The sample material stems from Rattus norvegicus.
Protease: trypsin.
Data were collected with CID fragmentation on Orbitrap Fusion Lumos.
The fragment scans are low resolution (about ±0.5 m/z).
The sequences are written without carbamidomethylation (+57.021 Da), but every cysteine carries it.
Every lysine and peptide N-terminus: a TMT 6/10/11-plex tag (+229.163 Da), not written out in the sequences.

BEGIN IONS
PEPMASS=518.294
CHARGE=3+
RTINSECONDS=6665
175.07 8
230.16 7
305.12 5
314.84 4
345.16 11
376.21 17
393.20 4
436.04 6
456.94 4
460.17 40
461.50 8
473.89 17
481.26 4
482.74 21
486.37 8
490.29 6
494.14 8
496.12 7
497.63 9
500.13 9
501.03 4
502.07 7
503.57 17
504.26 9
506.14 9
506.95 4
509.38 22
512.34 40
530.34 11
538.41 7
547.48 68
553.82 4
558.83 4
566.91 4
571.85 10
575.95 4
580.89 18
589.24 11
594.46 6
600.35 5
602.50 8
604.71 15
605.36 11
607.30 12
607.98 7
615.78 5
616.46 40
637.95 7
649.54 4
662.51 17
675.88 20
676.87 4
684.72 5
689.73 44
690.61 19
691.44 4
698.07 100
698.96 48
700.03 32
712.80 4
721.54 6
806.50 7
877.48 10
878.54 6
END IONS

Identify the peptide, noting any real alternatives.
DDEKLTAFR [secure]

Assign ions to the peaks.
y1: 175.07
y2-NH3: 305.12
b1: 345.16
y3-NH3: 376.21
y3: 393.20
b2: 460.17
b4²⁺ or y6-H2O²⁺: 473.89
y6²⁺: 482.74
y4: 494.14
precursor-H2O³⁺: 512.34
b5²⁺: 530.34
y7²⁺: 547.48
b6-H2O²⁺: 571.85
b6²⁺: 580.89
b3: 589.24
y8²⁺: 604.71
y5: 607.30
b7²⁺: 616.46
b8²⁺: 689.73

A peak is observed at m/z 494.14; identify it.
m/z 494.14 corresponds to y4, i.e. the last 4 residues (TAFR), charge 1+.

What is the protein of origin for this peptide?
NADH dehydrogenase [ubiquinone] 1 beta subcomplex subunit 1 (Ndufb1, P0DN35), residues 30 to 38.